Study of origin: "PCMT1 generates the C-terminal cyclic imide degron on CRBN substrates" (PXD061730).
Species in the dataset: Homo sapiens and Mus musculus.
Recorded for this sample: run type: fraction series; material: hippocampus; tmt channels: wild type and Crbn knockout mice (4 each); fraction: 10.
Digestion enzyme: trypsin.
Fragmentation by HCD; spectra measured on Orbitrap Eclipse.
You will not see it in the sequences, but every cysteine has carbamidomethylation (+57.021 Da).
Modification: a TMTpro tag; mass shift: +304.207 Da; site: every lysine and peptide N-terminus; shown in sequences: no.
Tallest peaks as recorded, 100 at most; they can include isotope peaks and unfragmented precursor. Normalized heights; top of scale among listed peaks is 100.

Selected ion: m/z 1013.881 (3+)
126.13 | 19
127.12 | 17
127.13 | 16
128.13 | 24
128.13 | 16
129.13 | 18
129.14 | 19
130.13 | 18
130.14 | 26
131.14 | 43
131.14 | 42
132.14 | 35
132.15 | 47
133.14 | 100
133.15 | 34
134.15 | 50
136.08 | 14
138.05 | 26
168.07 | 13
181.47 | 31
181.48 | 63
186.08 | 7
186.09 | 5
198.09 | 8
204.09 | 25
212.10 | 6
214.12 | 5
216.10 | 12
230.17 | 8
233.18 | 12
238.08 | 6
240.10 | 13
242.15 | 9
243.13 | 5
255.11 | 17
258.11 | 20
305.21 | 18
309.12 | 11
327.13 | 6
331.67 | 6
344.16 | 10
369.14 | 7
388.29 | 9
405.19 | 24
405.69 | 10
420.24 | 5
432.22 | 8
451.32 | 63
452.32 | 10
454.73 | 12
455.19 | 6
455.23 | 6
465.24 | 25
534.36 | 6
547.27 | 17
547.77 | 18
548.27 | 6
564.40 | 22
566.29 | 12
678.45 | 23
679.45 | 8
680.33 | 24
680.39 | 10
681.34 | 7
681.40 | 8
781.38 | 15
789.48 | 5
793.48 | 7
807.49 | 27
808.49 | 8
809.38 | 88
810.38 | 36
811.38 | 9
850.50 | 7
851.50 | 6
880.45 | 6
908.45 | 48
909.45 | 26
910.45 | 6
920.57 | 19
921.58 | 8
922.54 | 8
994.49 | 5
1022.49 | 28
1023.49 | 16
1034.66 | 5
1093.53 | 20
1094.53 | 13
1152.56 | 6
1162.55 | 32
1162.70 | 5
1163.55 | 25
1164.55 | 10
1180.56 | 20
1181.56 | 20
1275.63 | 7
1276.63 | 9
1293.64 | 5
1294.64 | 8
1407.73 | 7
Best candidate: CTNEVNASILQSQQEIIENLK
How sure: near certain
Elemental formula: C117[13C]14H221N31[15N]4O44S
Monoisotopic mass: 3038.6203 Da
Backbone bonds with an ion: 15 of 20
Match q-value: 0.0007
Species: Mus musculus
Neutral mass: 3038.621 Da
Stretches of unproven order: L10-Q14, E15-I16
Peak assignments: 126.13 -> reporter; 127.12 -> reporter; 127.13 -> reporter; 128.13 -> reporter; 128.13 -> reporter; 129.13 -> reporter; 129.14 -> reporter; 130.13 -> reporter; 130.14 -> reporter; 131.14 -> reporter; 131.14 -> reporter; 132.14 -> reporter; 132.15 -> reporter; 133.14 -> reporter; 133.15 -> reporter; 134.15 -> reporter; 186.09 -> NA internal; 198.09 -> TN-H2O internal; 214.12 -> VN internal; 216.10 -> TN internal; 240.10 -> QE-H2O internal; 242.15 -> LQ internal; 243.13 -> EI internal; 258.11 -> QE internal; 305.21 -> cleaved tag; 344.16 -> QSQ internal; 451.32 -> y1; 452.32 -> y1 iso1; 465.24 -> b1; 564.40 -> y2; 566.29 -> b2; 678.45 -> y3; 679.45 -> y3 iso1; 680.33 -> b3; 681.34 -> b3 iso1; 781.38 -> a4; 789.48 -> y4-H2O; 807.49 -> y4; 808.49 -> y4 iso1; 809.38 -> b4; 810.38 -> b4 iso1; 811.38 -> b4 iso2; 880.45 -> a5; 908.45 -> b5; 909.45 -> b5 iso1; 910.45 -> b5 iso2; 920.57 -> y5; 921.58 -> y5 iso1; 994.49 -> a6; 1022.49 -> b6; 1023.49 -> b6 iso1; 1093.53 -> b7; 1094.53 -> b7 iso1; 1152.56 -> a8; 1162.55 -> b8-H2O; 1162.70 -> y7; 1163.55 -> b8-H2O iso1; 1164.55 -> b8-H2O iso2; 1180.56 -> b8; 1181.56 -> b8 iso1; 1275.63 -> b9-H2O; 1276.63 -> b9-H2O iso1; 1293.64 -> b9; 1294.64 -> b9 iso1